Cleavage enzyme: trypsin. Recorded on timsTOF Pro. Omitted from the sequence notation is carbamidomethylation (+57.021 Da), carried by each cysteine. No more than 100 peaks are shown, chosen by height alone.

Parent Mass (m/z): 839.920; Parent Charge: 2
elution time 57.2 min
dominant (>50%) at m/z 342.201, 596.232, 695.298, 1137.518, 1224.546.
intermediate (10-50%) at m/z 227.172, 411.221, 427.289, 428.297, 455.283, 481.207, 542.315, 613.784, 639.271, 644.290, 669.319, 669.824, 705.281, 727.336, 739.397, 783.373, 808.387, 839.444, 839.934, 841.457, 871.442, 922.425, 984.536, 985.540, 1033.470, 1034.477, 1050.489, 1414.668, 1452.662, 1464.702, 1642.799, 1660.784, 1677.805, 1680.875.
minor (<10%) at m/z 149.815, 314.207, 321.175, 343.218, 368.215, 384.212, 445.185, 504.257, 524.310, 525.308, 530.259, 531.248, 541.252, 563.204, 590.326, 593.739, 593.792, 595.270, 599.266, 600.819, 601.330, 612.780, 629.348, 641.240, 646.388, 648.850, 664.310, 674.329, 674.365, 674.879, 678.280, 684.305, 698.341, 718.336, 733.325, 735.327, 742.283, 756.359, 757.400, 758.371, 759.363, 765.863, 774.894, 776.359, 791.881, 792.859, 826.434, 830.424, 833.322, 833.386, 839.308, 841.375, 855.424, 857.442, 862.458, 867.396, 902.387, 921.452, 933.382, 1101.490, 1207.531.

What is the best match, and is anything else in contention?
LIDISSQNLVDCSSK [0.99]

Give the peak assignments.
{"227.172": "b2", "314.207": "a3", "321.175": "y3", "342.201": "b3", "427.289": "a4", "455.283": "b4", "481.207": "y4", "524.310": "b5-H2O", "525.308": "b5-H2O 13C", "542.315": "b5", "596.232": "y5", "612.780": "y11++", "629.348": "b6", "669.319": "y12++", "669.824": "y12++ 13C", "678.280": "y6-NH3", "695.298": "y6", "739.397": "b7-H2O", "757.400": "b7", "783.373": "y14++", "808.387": "y7", "871.442": "b8", "922.425": "y8", "984.536": "b9", "985.540": "b9 13C", "1033.470": "y9-NH3", "1034.477": "y9-NH3 13C", "1050.489": "y9", "1137.518": "y10", "1207.531": "y11-NH3", "1224.546": "y11", "1452.662": "y13"}

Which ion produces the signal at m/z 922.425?
m/z 922.425 is assigned as y8, that is, the last 8 residues (NLVDCSSK), charge 1+.